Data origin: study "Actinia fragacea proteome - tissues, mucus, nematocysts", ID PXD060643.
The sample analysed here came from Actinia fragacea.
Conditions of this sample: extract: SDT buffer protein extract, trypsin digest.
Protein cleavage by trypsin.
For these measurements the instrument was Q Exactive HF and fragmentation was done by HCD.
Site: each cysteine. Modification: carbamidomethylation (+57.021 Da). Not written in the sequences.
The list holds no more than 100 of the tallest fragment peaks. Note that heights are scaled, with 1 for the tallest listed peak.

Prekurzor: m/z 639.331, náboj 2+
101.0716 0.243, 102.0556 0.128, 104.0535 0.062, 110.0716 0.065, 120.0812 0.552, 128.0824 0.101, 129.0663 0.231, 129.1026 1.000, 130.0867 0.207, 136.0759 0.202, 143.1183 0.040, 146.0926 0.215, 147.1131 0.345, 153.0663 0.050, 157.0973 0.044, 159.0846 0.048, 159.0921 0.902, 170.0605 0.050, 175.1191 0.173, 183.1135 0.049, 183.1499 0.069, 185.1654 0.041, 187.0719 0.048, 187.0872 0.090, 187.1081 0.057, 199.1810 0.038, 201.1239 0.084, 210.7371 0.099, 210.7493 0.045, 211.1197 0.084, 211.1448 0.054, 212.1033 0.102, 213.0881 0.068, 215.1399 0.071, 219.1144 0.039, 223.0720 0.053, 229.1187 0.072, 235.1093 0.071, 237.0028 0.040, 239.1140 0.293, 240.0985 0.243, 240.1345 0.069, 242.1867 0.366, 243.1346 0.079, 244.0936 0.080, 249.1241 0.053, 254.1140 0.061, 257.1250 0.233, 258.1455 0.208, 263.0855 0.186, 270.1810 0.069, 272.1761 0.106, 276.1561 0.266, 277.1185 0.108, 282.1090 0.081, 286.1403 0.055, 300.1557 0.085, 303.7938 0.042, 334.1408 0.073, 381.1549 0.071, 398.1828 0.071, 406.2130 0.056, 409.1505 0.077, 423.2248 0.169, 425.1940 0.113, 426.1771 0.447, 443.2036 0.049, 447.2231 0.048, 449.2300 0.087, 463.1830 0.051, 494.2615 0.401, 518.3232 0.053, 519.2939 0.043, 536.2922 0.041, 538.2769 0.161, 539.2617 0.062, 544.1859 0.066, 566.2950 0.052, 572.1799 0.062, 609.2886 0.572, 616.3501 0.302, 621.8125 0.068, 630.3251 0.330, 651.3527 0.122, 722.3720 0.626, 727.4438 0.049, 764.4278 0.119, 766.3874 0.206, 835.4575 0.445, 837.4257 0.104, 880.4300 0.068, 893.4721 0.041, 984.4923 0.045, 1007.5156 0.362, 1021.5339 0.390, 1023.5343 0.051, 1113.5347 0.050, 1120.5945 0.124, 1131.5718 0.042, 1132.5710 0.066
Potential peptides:
  QQWLIDAFEK: 99%
Formula: C60H88N14O17 | Share of listed intensity explained: 64% | Bonds covered: 8 of 9 | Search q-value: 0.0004 | Source protein: Phosphoinositide phospholipase C (LOC116307970, A0A6P8JC04) | Observed mass: 1276.647 Da
Labelled peaks: 129.1026 y1-H2O, 159.0921 imm(W), 722.3720 y6, 609.2886 y5, 120.0812 imm(F), 426.1771 b3-NH3, 835.4575 y7, 494.2615 y4, 1021.5339 y8, 147.1131 y1, 630.3251 prec-H2O²⁺, 239.1140 b2-H2O, 276.1561 y2, 101.0716 a1, 240.0985 b2-NH3, 257.1250 b2, 258.1455 y2-H2O, 130.0867 y1-NH3, 766.3874 b6-H2O, 423.2248 y3, 538.2769 b4-H2O, 102.0556 imm(E), 425.1940 b3-H2O, 277.1185 int. FE, 837.4257 b7-H2O, 300.1557 int. IDA, 201.1239 int. ID-CO, 334.1408 int. DAF, 229.1187 int. ID, 1132.5710 y9-NH3, 539.2617 b4-NH3, 249.1241 int. FE-CO, 566.2950 y9-H2O²⁺, 463.1830 int. DAFE, 1113.5347 b9-H2O, 443.2036 b3, 187.0719 int. DA, 447.2231 int. IDAF, 984.4923 b8-H2O, 219.1144 int. AF